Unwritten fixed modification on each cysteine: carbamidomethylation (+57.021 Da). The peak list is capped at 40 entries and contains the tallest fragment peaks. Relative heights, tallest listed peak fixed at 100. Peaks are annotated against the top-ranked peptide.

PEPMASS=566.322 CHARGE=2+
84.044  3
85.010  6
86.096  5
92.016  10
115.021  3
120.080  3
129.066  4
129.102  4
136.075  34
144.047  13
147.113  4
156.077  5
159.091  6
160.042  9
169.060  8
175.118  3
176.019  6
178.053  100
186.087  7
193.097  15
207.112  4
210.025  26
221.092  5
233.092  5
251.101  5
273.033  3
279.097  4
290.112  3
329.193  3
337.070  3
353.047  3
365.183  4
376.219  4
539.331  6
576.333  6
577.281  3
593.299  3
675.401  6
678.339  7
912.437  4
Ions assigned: 147.113 y1 +K; 376.219 y4 +SAA; 576.333 y6 +TV; 675.401 y7 +V; 186.087 b2 +GQ; 129.102 y1-H2O; 169.060 b2-NH3; 84.044 imm(Q-NH3); 86.096 imm(L/I)
Plausible peptides:
1. GQGTLVTVSAAK (prob. 85%)
Modified residues: none
Monoisotopic mass: 1130.6295 Da
Bonds covered: 5 of 11
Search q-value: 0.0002
Peptide ends: one end was not made by the enzyme
Order not fixed by the main ion series: G1-Q2, G3-L5, T7-V8, S9-A11

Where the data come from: Biological source: Mus musculus. The proteins had been digested by trypsin. Note that the instrument was Q Exactive HF. Multiply charged fragments may be listed at their singly charged m/z, since the data were charge-deconvoluted.